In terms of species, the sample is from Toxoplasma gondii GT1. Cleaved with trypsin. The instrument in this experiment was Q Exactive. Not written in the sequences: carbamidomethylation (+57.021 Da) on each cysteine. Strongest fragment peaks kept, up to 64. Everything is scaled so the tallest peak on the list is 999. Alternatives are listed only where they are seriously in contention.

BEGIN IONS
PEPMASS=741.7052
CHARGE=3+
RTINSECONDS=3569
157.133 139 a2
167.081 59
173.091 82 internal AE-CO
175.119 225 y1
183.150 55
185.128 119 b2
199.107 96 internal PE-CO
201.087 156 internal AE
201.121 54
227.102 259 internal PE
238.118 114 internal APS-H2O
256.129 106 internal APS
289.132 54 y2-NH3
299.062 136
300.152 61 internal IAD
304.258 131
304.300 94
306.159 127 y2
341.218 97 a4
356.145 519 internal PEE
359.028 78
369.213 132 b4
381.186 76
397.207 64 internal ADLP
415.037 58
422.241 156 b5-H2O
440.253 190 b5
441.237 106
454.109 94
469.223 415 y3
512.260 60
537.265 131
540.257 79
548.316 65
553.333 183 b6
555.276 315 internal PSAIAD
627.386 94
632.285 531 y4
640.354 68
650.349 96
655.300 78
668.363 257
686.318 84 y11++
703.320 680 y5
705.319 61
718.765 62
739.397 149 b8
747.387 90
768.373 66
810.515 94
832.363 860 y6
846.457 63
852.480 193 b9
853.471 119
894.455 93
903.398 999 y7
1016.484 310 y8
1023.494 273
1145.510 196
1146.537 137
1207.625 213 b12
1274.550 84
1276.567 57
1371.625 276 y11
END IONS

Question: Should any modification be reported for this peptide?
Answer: No modifications to list.

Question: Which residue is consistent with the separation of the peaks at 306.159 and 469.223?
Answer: Peak-to-peak difference 163.064; matches tyrosine (Y), residue mass 163.063.

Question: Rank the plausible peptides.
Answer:
1. LAPSAIADLPEEIAEAYYMR (confident, 99%)